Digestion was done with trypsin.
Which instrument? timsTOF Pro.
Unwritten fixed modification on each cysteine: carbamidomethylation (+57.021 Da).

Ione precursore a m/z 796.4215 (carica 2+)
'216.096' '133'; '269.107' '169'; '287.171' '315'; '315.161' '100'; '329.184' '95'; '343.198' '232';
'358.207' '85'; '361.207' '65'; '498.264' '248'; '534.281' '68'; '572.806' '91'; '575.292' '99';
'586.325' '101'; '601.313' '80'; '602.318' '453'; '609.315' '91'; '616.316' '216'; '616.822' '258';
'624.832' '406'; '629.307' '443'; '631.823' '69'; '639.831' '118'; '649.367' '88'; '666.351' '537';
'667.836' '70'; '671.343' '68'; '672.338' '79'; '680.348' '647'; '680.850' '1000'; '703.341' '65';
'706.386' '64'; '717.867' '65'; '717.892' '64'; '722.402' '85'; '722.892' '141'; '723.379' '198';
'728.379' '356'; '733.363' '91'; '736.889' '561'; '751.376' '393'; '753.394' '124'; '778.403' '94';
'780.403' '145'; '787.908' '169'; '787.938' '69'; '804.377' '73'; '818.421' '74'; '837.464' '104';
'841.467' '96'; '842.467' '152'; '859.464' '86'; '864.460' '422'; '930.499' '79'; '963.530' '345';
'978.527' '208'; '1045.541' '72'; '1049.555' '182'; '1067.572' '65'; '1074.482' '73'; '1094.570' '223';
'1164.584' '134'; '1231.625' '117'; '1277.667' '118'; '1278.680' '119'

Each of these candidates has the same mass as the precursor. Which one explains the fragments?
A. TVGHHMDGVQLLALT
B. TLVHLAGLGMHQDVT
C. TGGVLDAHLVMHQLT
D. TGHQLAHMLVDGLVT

Option C, TGGVLDAHLVMHQLT.

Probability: 0.99
Ions assigned: b13++ isotope (680.850); b13++ (680.348); b14++ (736.889); y5 (629.307); b9 (864.460); b8 (751.376); y6 (728.379); b10 (963.530); a4 (287.171); b12++ isotope (616.822); y4 (498.264); y3-H2O (343.198); b11 (1094.570); b12++ (616.316); y8 (978.527); a8 (723.379); y9 (1049.555); internal MH (269.107); parent-NH3++ (787.908); y10 (1164.584); b3 (216.096); y11 isotope (1278.680); y11 (1277.667); b12 (1231.625); b4 (315.161); y7 (841.467); b8-H2O (733.363); b13-H2O++ (671.343); y3 (361.207)